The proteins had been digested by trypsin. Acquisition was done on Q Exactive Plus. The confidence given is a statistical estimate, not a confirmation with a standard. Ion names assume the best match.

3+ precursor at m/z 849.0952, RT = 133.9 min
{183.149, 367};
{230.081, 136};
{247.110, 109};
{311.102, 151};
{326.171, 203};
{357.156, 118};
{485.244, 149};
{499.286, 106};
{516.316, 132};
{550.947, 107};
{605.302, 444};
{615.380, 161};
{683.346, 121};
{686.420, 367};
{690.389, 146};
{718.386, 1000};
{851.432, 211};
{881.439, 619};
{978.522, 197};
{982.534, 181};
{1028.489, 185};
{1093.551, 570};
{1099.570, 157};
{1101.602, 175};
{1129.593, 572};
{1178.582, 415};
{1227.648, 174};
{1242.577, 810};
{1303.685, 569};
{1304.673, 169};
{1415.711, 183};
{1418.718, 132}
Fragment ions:
516.316 → y4
615.380 → y5
686.420 → y6
978.522 → y8
1093.551 → y9
1303.685 → y11
1418.718 → y12
605.302 → b5
718.386 → b6
881.439 → b7
1028.489 → b8
1242.577 → b10
499.286 → y4-NH3
1178.582 → b10-CH4SO
690.389 → a6
247.110 → internal M[Oxidation]V
326.171 → internal DPI
Suggested sequence: RGYEVIYM[Oxidation]VDPIDEYAVQQLK 0.99
Formula: C115H177N27O36S; Precursor mass error: +2.6 ppm; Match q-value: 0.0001; Protein's organism: Plasmodium berghei